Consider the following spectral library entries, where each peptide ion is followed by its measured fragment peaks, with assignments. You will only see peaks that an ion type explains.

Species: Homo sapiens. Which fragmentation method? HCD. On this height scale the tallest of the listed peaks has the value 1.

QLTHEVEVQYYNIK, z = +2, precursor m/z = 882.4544
110.072,0.20 [Imm-H]
129.102,0.05 [y1-H2O]
130.086,0.06 [y1-NH3]
136.076,0.27 [Imm-Y]
147.113,0.16 [y1]
214.156,0.07 [a2]
239.115,0.07 [TH internal]
242.150,0.12 [b2]
260.198,0.13 [y2]
267.109,0.06 [HE internal]
278.114,0.06 [YN internal]
357.215,0.13 [y3-NH3]
368.157,0.05 [THE internal]
374.240,0.26 [y3]
441.180,0.06 [YYN internal]
463.230,0.14 [b4-NH3]
523.773,0.06 [b9-H2O++]
532.775,0.14 [b9++]
537.302,0.25 [y4]
591.295,0.07 [b5-H2O]
592.278,0.34 [b5-NH3]
614.305,0.06 [b10++]
691.343,0.15 [b6-NH3]
700.369,0.16 [y5]
711.362,0.23 [y11++]
761.883,0.13 [y12++]
820.383,0.16 [b7-NH3]
828.428,0.07 [y6]
873.450,0.53 [p-H2O++]
873.944,1.00 [p-NH3++]
919.458,0.13 [b8-NH3]
927.490,0.18 [y7]
936.480,0.05 [b8]
1046.521,0.07 [b9-H2O]
1047.512,0.16 [b9-NH3]
1056.537,0.29 [y8]
1064.538,0.13 [b9]
1155.607,0.33 [y9]
1209.588,0.07 [b10-H2O]
1284.655,0.20 [y10]
1486.703,0.05 [b12-H2O]
1487.674,0.07 [b12-NH3]
Estimated confidence: almost certain

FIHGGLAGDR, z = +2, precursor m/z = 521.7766
110.072,0.54 [Imm-H]
112.088,0.02 [Imm-R-NH3]
120.082,0.19 [Imm-F]
158.093,0.04 [y1-NH3]
167.093,0.03 [HG-CO internal]
175.119,0.31 [y1]
195.088,0.17 [HG internal]
233.165,0.20 [a2]
365.194,0.03 [IHGG internal]
380.210,0.13 [b3-H2O]
382.693,0.05 [y8-H2O++]
391.699,0.74 [y8++]
398.221,0.16 [b3]
418.206,0.07 [y4]
448.242,0.04 [y9++]
531.289,0.05 [y5]
588.314,0.23 [y6]
645.332,1.00 [y7]
782.393,0.34 [y8]
Estimated confidence: almost certain